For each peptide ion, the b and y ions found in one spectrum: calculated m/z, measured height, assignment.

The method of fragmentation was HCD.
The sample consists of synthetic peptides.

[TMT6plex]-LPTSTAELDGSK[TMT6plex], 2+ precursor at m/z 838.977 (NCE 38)
```
343.254 (100) b1
376.276 (26) y1
440.307 (3) b2
463.308 (10) y2
520.329 (86) y3
541.355 (4) b3
628.387 (5) b4
635.356 (24) y4
667.854 (3) y11++
729.434 (6) b5
748.440 (21) y5
800.472 (5) b6
877.483 (11) y6
929.514 (8) b7
948.520 (9) y7
1042.598 (3) b8
1049.568 (5) y8
1136.600 (7) y9
1157.625 (10) b9
1237.647 (3) y10
1301.679 (2) b11
1334.700 (29) y11
```

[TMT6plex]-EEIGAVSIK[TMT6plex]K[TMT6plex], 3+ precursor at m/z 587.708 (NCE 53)
```
359.213 (95) b1
367.270 (1) y2++
376.276 (52) y1
467.328 (2) y4++
488.255 (100) b2
516.863 (1) y5++
580.892 (1) y7++
601.339 (19) b3
658.361 (52) b4
729.398 (36) b5
733.534 (5) y2
828.466 (11) b6
846.618 (1) y3
915.498 (7) b7
933.650 (3) y4
1032.718 (1) y5
1160.777 (1) y7
```

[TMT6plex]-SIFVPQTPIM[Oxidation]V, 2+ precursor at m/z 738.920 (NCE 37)
```
265.122 (39) y2
317.202 (7) b1
378.206 (5) y3
430.286 (17) b2
475.258 (20) y4
576.306 (3) y5
577.355 (65) b3
676.423 (100) b4
773.476 (1) b5
801.417 (2) y7
901.534 (11) b6
1002.582 (8) b7
```

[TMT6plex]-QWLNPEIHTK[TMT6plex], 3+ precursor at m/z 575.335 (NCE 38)
```
307.695 (39) y3++
358.229 (33) b1
364.237 (8) y4++
376.276 (45) y1
428.758 (1) y5++
477.323 (100) y2
534.306 (1) y7++
544.308 (49) b2
614.382 (62) y3
657.392 (42) b3
674.864 (1) b9++
727.466 (19) y4
771.435 (85) b4
856.509 (3) y5
868.488 (2) b5
953.562 (6) y6
997.530 (25) b6
1067.605 (1) y7
1110.615 (5) b7
```

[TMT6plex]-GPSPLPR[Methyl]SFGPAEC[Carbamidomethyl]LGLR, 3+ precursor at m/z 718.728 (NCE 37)
```
175.119 (100) y1
287.192 (35) b1
288.203 (6) y2
345.224 (9) y3
458.239 (11) y8++
471.276 (46) b3
474.795 (25) b7++
486.750 (4) y9++
591.845 (5) b9++
618.339 (17) y5
620.356 (19) b10++
668.882 (3) b11++
681.413 (75) b5
704.401 (41) b12++
737.385 (13) y13++
747.382 (10) y6
768.922 (49) b13++
818.419 (8) y7
842.454 (39) y15++
848.938 (30) b14++
885.970 (6) y16++
905.480 (19) b15++
915.472 (20) y8
933.990 (62) b16++
934.496 (43) y17++
972.493 (26) y9
990.532 (19) b17++
1119.562 (11) y10
1206.594 (17) y11
```

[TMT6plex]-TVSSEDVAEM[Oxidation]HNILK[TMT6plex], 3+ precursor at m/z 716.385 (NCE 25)
```
331.218 (7) b1
376.276 (48) y1
427.276 (56) y5++
430.286 (6) b2
489.360 (100) y2
500.794 (43) y6++
517.318 (4) b3
565.315 (15) y7++
600.834 (18) y8++
602.444 (59) y3
604.350 (2) b4
650.368 (60) y9++
707.882 (10) y10++
733.393 (7) b5
773.356 (80) b12++
815.919 (19) y12++
829.898 (78) b13++
848.420 (63) b6
853.546 (29) y5
859.435 (7) y13++
886.440 (27) b14++
908.969 (6) y14++
947.488 (25) b7
1000.581 (6) y6
1018.525 (22) b8
1129.624 (4) y7
1147.568 (34) b9
1294.603 (22) b10
```

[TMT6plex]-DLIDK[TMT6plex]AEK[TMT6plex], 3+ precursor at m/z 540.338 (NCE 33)
```
345.197 (26) b1
376.276 (14) y1
458.281 (10) b2
467.310 (100) y4++
505.318 (7) y2
522.329 (10) b5++
524.824 (13) y5++
557.847 (5) b6++
571.365 (9) b3
576.355 (8) y3
581.366 (16) y6++
622.369 (13) b7++
637.908 (31) y7++
686.392 (45) b4
```